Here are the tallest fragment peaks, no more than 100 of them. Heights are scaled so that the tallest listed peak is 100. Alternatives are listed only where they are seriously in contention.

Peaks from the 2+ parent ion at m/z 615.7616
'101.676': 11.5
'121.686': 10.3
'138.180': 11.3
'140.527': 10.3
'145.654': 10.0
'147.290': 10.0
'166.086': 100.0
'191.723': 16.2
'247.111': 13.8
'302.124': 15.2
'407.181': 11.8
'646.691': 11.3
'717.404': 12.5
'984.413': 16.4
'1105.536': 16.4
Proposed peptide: VM(+15.99)M(+15.99)TNC(+57.02)DSIK, probability 0.60 or something unlisted, probability 0.40
What each peak is: {"984.413": "y8", "247.111": "b2"}

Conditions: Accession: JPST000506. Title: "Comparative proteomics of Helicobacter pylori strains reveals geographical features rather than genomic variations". The sample: organism: Helicobacter pylori. The protein sample was treated with trypsin for digestion.